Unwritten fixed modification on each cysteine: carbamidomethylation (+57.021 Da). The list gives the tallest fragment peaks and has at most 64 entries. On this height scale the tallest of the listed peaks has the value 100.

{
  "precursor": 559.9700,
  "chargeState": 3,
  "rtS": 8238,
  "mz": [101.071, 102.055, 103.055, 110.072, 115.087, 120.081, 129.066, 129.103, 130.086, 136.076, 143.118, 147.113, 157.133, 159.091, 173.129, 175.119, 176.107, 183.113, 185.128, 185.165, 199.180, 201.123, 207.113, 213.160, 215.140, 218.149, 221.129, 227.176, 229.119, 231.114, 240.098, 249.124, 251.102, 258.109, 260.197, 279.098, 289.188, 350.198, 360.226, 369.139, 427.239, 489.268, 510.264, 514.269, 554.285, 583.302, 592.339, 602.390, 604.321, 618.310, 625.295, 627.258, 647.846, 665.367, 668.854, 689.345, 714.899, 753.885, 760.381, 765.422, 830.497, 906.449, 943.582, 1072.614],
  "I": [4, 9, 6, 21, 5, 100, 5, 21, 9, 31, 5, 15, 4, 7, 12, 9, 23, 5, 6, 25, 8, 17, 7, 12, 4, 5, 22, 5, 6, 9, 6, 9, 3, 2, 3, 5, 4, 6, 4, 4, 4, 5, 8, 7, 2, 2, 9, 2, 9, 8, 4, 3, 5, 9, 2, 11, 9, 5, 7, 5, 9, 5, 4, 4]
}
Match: FTVEQEIDLKDVLK at M+1 - fairly high, 90%
Mods: none; Bonds covered: 8 of 13; Protein match: Neuroserpin (SERPINI1, Q99574); Stretches of unproven order: E4-E6, D8-L9, K10-V12
Peak assignments: {"120.081": "imm F", "221.129": "a2", "129.103": "y1-H2O", "147.113": "y1", "249.124": "b2", "231.114": "b2-H2O", "130.086": "y1-NH3", "830.497": "y7", "102.055": "imm E", "714.899": "y12²⁺", "665.367": "y11²⁺", "765.422": "y13²⁺", "101.071": "imm Q", "943.582": "y8", "260.197": "y2", "602.390": "y5"}

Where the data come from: The sample was obtained from Homo sapiens. Conditions of this sample: material: prostate tissue, FFPE radical prostatectomy; method: Super-SILAC spike-in standard, Q Exactive; extract: whole cell protein extract, FASP digest, SAX fractionation. The proteins had been digested by trypsin. Fragmentation mode: HCD.